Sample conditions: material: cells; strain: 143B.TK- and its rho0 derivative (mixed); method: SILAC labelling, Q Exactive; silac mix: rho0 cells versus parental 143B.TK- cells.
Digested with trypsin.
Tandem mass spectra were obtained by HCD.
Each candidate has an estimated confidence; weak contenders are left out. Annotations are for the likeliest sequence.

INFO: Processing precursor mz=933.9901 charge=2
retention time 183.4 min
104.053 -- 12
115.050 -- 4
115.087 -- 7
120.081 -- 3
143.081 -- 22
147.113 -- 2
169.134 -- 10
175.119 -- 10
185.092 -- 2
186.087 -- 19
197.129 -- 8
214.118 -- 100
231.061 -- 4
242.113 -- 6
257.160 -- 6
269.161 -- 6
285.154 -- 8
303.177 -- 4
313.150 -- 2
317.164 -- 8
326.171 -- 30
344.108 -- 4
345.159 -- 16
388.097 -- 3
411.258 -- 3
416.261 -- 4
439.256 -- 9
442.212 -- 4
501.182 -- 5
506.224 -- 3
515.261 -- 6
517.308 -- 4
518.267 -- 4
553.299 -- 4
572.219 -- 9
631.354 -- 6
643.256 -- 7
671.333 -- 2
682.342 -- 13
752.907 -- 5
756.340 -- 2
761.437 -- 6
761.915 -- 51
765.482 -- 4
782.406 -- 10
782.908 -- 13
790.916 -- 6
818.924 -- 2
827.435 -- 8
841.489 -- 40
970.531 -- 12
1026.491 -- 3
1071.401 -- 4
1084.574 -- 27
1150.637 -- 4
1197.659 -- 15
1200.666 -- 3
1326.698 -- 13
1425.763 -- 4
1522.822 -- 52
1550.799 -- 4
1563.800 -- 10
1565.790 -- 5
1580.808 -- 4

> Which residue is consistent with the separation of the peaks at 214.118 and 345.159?
The spacing comes out at 131.041. That corresponds to methionine (M), residue mass 131.040.

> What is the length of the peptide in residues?
16 residues long.

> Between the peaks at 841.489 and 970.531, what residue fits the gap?
The difference is 129.042, which corresponds to glutamate (E), residue mass 129.043.

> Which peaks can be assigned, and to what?
175.119 is y1 +R, 303.177 is y2 +Q, 416.261 is y3 +L, 517.308 is y4 +T, 631.354 is y5 +N, 841.489 is y7 +PL, 970.531 is y8 +E, 1084.574 is y9 +N, 1197.659 is y10 +L, 1326.698 is y11 +E, 1425.763 is y12 +V, 1522.822 is y13 +P, 761.915 is y13 2+, 827.435 is y14 2+ +M, 143.081 is b1 +[Carbamyl]-V, 214.118 is b2 +A, 345.159 is b3 +M, 442.212 is b4 +P, 1026.491 is b9, 752.907 is y13-H2O 2+, 818.924 is y14-NH3 2+, 115.087 is a1, 317.164 is a3, 169.134 is int(PV-CO), 197.129 is int(PV), 326.171 is int(PVE), 439.256 is int(PVEL), 553.299 is int(PVELN), 682.342 is int(PVELNE), 104.053 is immonium M

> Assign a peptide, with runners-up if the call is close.
[Carbamyl]-VAMPVELNEPLNTLQR
Chance of being right: 0.99

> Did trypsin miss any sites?
No.

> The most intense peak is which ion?
Assignment for m/z 214.118: b2, i.e. the first 2 residues (VA), charge 1+.